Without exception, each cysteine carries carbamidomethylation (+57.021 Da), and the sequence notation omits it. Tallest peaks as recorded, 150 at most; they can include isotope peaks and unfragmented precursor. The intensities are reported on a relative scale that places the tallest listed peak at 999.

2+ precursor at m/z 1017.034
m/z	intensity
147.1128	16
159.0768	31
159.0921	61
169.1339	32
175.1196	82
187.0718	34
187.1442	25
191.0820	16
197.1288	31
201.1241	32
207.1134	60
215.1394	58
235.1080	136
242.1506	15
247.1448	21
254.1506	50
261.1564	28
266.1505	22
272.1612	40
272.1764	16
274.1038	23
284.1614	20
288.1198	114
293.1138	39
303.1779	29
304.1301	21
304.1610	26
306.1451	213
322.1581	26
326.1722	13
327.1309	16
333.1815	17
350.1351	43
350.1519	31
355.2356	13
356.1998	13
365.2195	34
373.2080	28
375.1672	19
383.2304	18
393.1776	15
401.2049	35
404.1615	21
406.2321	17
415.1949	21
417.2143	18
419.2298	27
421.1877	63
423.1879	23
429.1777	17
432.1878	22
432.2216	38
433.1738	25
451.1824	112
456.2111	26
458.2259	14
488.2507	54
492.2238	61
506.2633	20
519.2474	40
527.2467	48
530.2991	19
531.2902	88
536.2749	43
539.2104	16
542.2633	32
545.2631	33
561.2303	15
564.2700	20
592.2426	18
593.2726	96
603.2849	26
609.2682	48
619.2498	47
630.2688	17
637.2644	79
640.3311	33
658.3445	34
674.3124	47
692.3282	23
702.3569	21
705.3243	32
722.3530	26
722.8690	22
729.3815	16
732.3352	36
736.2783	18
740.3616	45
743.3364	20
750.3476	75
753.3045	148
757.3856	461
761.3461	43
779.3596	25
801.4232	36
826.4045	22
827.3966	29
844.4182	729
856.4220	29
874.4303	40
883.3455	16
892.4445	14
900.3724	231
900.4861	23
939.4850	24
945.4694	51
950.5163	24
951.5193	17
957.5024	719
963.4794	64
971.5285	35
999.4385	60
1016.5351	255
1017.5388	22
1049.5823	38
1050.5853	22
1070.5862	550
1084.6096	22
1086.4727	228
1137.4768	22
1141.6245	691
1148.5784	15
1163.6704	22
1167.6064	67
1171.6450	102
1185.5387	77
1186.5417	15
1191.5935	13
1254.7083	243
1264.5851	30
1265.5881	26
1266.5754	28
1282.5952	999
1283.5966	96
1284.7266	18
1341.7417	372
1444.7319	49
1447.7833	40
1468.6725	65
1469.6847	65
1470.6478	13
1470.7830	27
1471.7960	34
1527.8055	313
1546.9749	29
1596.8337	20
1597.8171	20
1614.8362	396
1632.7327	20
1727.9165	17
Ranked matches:
  SFALSGESLAILSPEVQER 99%
PTMs: none
Chemical formula: C89H145N23O31
Bonds covered: 16 of 18
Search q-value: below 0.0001
Protein: Lipoprotein (FUT82_03590, A0A0B7GY65)
Precursor neutral mass: 2032.053 Da
Residues whose order the peaks leave open: S1-F2, P14-E15
Fragment matches: 844.42 y7 | 957.50 y8 | 1141.62 y10 | 1070.59 y9 | 757.39 y6 | 1614.84 y15 | 1341.74 y12 | 1527.81 y14 | 1254.71 y11 | 306.15 b3 | 235.11 b2 | 1171.65 b12-18 | 531.29 y4 | 175.12 y1 | 963.48 b10 | 207.11 a2 | 488.25 b5-18 | 945.47 b10-18 | 674.31 b7-18 | 740.36 y6-17 | 761.35 b8-18 | 874.43 b9-18 | 432.22 y3 | 1471.80 y13+i | 187.07 int. GE | 201.12 int. LS | 159.08 int. GE-28 | 827.40 y7-17 | 419.23 b4 | 1470.78 y13 | 304.16 y2 | 779.36 b8 | 939.49 y8-18 | 274.10 int. SGE | 692.33 b7 | 826.40 y7-18 | 415.19 y3-17 | 1597.82 y15-17 | 506.26 b5 | 1596.83 y15-18 | 1727.92 y16 | 892.44 b9 | 326.17 int. PEV
Probably mixed in: ITGEYWPVSVFCTACNK, 2+, precursor 1016.47. Ions: 147.11 y1 | 215.14 b2 | 261.16 y2 | 272.16 b3 | 401.20 b4 | 421.19 y3 | 492.22 y4 | 564.27 b5 | 593.27 y5 | 750.35 b6 | 753.30 y6 | 900.37 y7 | 999.44 y8 | 1086.47 y9 | 1185.54 y10 | 1282.60 y11 | 1468.67 y12

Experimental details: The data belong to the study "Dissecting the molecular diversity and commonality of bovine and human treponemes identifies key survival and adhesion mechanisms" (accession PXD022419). Sample details: organism: Treponema phagedenis; material: cell pellet. Proteins were cut into peptides with trypsin. For these measurements the instrument was Q Exactive.